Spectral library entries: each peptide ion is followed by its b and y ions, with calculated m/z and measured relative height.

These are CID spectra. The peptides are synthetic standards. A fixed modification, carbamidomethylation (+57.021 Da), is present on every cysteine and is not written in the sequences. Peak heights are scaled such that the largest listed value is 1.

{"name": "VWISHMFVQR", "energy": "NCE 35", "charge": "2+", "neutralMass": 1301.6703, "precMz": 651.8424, "peakList": [[286.155, 0.57, "b2"], [303.178, 0.09, "y2"], [312.169, 0.02, "b5²⁺"], [399.239, 0.11, "b3"], [402.246, 0.13, "y3"], [409.211, 0.27, "y6²⁺"], [451.223, 0.03, "b7²⁺"], [452.727, 0.15, "y7²⁺"], [486.271, 0.10, "b4"], [500.757, 0.08, "b8²⁺"], [509.269, 0.59, "y8²⁺"], [549.314, 0.39, "y4"], [564.787, 0.05, "b9²⁺"], [602.308, 0.44, "y9²⁺"], [623.330, 0.31, "b5"], [680.355, 0.40, "y5"], [754.370, 0.15, "b6"], [817.414, 0.38, "y6"], [901.439, 0.09, "b7"], [904.446, 1.00, "y7"], [1000.507, 0.12, "b8"], [1017.530, 0.57, "y8"], [1128.566, 0.10, "b9"]]}

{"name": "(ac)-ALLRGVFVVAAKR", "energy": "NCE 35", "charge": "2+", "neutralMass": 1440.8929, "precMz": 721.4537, "peakList": [[227.139, 0.11, "b2"], [303.214, 0.04, "y2"], [322.216, 0.01, "y6²⁺"], [340.223, 0.10, "b3"], [374.251, 0.04, "y3"], [400.245, 0.03, "b7²⁺"], [445.288, 0.11, "y4"], [449.779, 0.07, "b8²⁺"], [473.795, 0.02, "y9²⁺"], [496.324, 0.30, "b4"], [499.313, 0.04, "b9²⁺"], [534.832, 0.03, "b10²⁺"], [544.357, 0.17, "y5"], [551.846, 0.04, "y10²⁺"], [553.346, 0.04, "b5"], [570.350, 0.01, "b11²⁺"], [608.388, 0.12, "y11²⁺"], [634.398, 0.02, "b12²⁺"], [643.425, 0.26, "y6"], [652.414, 0.09, "b6"], [664.930, 0.10, "y12²⁺"], [790.493, 0.41, "y7"], [799.482, 0.13, "b7"], [889.562, 0.12, "y8"], [898.551, 0.27, "b8"], [946.583, 0.93, "y9"], [997.619, 0.22, "b9"], [1068.656, 0.26, "b10"], [1102.684, 0.02, "y10"], [1139.693, 0.29, "b11"], [1267.788, 1.00, "b12"]]}

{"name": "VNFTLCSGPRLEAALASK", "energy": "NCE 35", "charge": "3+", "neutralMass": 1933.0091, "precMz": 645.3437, "peakList": [[214.119, 0.06, "b2"], [361.187, 0.04, "b3"], [462.235, 0.02, "b4"], [528.314, 0.04, "y10²⁺"], [556.825, 0.06, "y11²⁺"], [560.340, 0.01, "y6"], [575.319, 0.02, "b5"], [600.341, 0.08, "y12²⁺"], [623.324, 0.02, "b11²⁺"], [680.356, 0.23, "y13²⁺"], [736.898, 0.34, "y14²⁺"], [787.422, 0.48, "y15²⁺"], [860.956, 1.00, "y16²⁺"], [917.978, 0.12, "y17²⁺"]]}

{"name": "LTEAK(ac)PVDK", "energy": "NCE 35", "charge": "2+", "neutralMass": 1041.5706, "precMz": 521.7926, "peakList": [[215.139, 0.25, "b2"], [262.140, 0.07, "y2"], [344.182, 0.07, "b3"], [361.208, 0.01, "y3"], [415.219, 0.45, "b4"], [458.261, 0.69, "y4"], [465.251, 0.21, "y8²⁺"], [585.324, 0.36, "b5"], [628.366, 0.33, "y5"], [682.377, 0.01, "b6"], [699.404, 0.41, "y6"], [781.445, 0.08, "b7"], [828.446, 1.00, "y7"], [896.472, 0.10, "b8"], [929.494, 0.07, "y8"]]}